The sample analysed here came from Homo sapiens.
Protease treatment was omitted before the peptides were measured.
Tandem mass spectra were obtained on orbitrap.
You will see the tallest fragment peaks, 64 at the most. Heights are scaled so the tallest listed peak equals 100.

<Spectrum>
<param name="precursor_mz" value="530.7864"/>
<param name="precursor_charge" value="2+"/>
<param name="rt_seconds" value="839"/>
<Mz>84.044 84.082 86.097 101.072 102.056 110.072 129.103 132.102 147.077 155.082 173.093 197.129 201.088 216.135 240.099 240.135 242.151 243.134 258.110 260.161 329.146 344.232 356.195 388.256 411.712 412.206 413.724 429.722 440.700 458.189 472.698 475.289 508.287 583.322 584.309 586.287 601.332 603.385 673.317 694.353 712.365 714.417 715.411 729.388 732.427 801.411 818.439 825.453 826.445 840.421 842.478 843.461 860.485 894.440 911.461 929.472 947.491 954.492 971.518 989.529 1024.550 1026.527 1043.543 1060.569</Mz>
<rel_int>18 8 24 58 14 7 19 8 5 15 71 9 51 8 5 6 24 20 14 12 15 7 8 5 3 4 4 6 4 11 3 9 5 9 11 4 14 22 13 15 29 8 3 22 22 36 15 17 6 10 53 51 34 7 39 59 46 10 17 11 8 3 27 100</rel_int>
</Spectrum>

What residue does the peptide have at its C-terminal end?
L/I = leucine or isoleucine.

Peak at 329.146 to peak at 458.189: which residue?
Subtraction gives 129.043, which matches the residue mass of glutamate (E) (129.043).

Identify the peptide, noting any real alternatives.
AEQEKSKQI
Posterior probability: 0.99

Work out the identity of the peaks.
1060.569 = prec, 173.093 = a2, 929.472 = b8, 101.072 = Imm-Q, 842.478 = y7-H2O, 201.088 = b2, 843.461 = y7-NH3, 911.461 = b8-H2O, 801.411 = b7, 860.485 = y7, 86.097 = Imm-L/I, 242.151 = y2-H2O, 732.427 = y6, 603.385 = y5, 243.134 = y2-NH3, 84.044 = Imm-E-H2O, 971.518 = y8-H2O, 329.146 = b3, 102.056 = Imm-E, 258.110 = EQ internal, 673.317 = b6, 260.161 = y2, 458.189 = b4, 989.529 = y8, 475.289 = y4, 84.082 = Imm-K-NH3, 216.135 = KS internal, 132.102 = y1, 714.417 = y6-H2O, 344.232 = KSK internal, 388.256 = y3, 240.099 = EQ-H2O internal, 586.287 = b5

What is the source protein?
TELO2-interacting protein 1 homolog (TTI1, O43156), residues 162 to 170.

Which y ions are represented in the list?
y1, y2, y3, y4, y5, y6, y7 and y8.

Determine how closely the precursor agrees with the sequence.
Against the calculated m/z of 530.7853, the error is +2.1 ppm.